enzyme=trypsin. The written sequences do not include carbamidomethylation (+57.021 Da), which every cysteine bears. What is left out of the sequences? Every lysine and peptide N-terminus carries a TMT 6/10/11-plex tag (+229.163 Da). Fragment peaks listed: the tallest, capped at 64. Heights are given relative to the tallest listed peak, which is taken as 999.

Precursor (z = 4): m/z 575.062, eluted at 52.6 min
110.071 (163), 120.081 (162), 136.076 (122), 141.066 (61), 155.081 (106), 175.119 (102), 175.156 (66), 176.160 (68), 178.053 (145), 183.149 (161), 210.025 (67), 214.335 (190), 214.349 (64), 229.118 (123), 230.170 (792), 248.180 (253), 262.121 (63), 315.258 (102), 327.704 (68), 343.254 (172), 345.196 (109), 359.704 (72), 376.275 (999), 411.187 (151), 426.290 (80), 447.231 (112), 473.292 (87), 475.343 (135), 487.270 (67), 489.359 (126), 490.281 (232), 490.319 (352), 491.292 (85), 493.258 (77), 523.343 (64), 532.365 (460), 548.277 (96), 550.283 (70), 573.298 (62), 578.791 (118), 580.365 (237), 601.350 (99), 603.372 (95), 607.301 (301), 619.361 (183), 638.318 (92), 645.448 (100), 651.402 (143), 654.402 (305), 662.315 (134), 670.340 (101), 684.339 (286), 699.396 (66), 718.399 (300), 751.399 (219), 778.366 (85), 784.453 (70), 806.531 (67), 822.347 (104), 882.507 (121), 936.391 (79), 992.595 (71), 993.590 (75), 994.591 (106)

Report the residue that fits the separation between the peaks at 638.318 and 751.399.
Gap 113.081: leucine or isoleucine (L/I), residue mass 113.084.

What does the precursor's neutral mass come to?
From (m/z − 1.00728) × 4 we get 2296.219 Da.

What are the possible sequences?
TFCIPHGGGGPGMGPIGVK (99%)

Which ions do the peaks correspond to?
- immonium H, 110.071
- immonium F, 120.081
- whole tag, 230.170
- y1+, 376.275
- y2+, 475.343
- b6++, 493.258
- y3+, 532.365
- b8++, 550.283
- b9++, 578.791
- b10++, 607.301
- b3+, 638.318
- y4+, 645.448
- b12++, 684.339
- b4+, 751.399
- b14++, 778.366